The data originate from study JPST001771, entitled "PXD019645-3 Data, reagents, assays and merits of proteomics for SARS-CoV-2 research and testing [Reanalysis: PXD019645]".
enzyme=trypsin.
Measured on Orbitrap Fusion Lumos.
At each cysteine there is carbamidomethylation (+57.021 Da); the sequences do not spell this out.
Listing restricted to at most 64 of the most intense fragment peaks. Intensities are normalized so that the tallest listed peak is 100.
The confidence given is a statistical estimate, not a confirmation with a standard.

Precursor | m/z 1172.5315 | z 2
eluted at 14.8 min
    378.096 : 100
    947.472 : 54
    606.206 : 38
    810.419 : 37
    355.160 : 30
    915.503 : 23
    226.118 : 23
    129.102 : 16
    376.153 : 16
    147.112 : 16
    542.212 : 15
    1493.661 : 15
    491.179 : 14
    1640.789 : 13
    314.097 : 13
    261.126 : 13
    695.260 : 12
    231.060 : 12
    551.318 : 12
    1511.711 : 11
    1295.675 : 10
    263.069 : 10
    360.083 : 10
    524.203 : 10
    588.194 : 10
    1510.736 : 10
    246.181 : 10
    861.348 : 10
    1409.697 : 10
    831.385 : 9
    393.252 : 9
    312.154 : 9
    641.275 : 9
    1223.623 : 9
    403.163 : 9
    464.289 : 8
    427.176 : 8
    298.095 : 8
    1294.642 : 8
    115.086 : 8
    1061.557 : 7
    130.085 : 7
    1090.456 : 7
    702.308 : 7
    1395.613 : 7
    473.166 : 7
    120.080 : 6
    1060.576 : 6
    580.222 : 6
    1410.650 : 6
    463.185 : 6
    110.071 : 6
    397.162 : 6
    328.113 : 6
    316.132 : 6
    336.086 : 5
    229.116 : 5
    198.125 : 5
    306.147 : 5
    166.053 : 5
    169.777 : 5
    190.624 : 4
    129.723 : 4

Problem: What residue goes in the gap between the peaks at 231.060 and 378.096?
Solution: The residue matching the gap of 147.036 is methionine (M) with oxidation, residue mass 147.035.

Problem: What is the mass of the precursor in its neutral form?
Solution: (m/z − 1.00728) × 2 = 2343.048 Da.

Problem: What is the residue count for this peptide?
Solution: 20 residues long.

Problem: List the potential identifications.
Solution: DDM[Oxidation]LDVETDAYIHCVSAFVK
Conf.: 99%

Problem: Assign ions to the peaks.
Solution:
110.071 → imm(H)
120.080 → imm(F)
129.102 → y1-H2O
130.085 → y1-NH3
147.112 → y1
229.116 → int LD
231.060 → b2
246.181 → y2
261.126 → int M[Oxidation]L
263.069 → int DM[Oxidation]
298.095 → int HC
306.147 → int SAF
314.097 → b3-CH4SO
360.083 → b3-H2O
376.153 → int DM[Oxidation]L
378.096 → b3
393.252 → y3
397.162 → int HCV
463.185 → a4
464.289 → y4
473.166 → b4-H2O
491.179 → b4
542.212 → b5-CH4SO
551.318 → y5
588.194 → b5-H2O
606.206 → b5
641.275 → b6-CH4SO
810.419 → y7
947.472 → y8
1090.456 → b19-H2O 2+
1223.623 → y10
1294.642 → y11
1409.697 → y12
1510.736 → y13

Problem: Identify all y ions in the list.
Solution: y1, y2, y3, y4, y5, y7, y8, y10, y11, y12 and y13.

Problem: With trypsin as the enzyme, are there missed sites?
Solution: None.

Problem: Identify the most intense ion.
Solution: Ion b3 is the peak at m/z 378.096: the first 3 residues (DDM), charge 1+.

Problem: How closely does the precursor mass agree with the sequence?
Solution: Referenced to the computed m/z of 1172.5272, the error is +3.6 ppm.